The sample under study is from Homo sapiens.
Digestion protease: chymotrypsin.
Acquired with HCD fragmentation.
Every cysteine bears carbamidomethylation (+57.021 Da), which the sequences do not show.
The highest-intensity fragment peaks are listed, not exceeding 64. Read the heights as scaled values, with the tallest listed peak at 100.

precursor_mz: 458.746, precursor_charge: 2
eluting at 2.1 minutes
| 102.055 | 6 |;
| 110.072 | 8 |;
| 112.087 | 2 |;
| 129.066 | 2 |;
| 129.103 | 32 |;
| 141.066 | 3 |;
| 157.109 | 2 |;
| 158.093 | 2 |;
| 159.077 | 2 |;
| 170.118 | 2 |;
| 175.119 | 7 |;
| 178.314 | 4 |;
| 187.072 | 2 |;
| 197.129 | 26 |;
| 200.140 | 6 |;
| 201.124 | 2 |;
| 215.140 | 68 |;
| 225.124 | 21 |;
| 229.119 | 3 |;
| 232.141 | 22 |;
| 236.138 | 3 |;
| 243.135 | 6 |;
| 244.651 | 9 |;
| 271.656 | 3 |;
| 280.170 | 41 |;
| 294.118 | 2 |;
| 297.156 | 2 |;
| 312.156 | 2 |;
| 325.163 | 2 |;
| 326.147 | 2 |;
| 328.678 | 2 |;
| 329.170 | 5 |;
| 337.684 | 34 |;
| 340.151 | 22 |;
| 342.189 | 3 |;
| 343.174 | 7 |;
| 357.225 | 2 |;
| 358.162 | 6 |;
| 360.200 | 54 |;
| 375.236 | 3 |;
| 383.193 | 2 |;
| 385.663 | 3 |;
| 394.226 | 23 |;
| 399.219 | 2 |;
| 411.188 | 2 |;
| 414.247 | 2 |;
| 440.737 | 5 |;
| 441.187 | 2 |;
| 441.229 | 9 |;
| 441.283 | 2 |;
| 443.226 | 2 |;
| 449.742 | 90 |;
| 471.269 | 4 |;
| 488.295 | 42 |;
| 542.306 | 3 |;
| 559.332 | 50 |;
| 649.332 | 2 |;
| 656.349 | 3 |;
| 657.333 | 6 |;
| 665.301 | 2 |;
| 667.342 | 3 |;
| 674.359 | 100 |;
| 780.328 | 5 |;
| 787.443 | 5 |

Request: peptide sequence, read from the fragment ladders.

Taking the precursor at m/z 458.746 with its charge of 2+, we get a neutral mass of 915.477 Da.

The y ions, taken from the C-terminus, build up from water plus a proton (19.018):
y1 175.119: +156.101 = R
y2 232.141: +57.022 = G
y3 360.200: +128.059 = Q
y4 488.295: +128.095 = K
y5 559.332: +71.037 = A
y6 674.359: +115.027 = D
y7 787.443: +113.084 = L/I
MH+ minus the last y ion: 129.04 = E

b ladder as read from the N-terminus, with a proton (1.007) as the base:
b2 243.135: +242.128 = a gap that may be E + L/I, or K + N (this step gives no order)
b3 358.162: +115.027 = D

The peptide matched here is ELDAKQGR; its mass is calculated as 915.477 Da. The mass differences alone cannot distinguish L from I.

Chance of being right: 0.99
Ions assigned:
m/z 102.055: a1
m/z 112.087: immonium R-NH3
m/z 157.109: y1-H2O
m/z 158.093: y1-NH3
m/z 159.077: int(DA-CO)
m/z 175.119: y1
m/z 187.072: int(DA)
m/z 200.140: int(AK)
m/z 201.124: int(LD-CO)
m/z 215.140: a2
m/z 225.124: b2-H2O
m/z 229.119: int(LD)
m/z 232.141: y2
m/z 236.138: y4-NH3 2+
m/z 243.135: b2
m/z 244.651: y4 2+
m/z 271.656: y5-NH3 2+
m/z 280.170: y5 2+
m/z 328.678: y6-H2O 2+
m/z 329.170: y6-NH3 2+
m/z 337.684: y6 2+
m/z 340.151: b3-H2O
m/z 342.189: y3-H2O
m/z 358.162: b3
m/z 360.200: y3
m/z 394.226: y7 2+
m/z 411.188: b4-H2O
m/z 443.226: int(DAKQ)
m/z 449.742: parent-H2O 2+
m/z 471.269: y4-NH3
m/z 488.295: y4
m/z 542.306: y5-NH3
m/z 559.332: y5
m/z 656.349: y6-H2O
m/z 657.333: y6-NH3
m/z 667.342: b6-H2O
m/z 674.359: y6
m/z 787.443: y7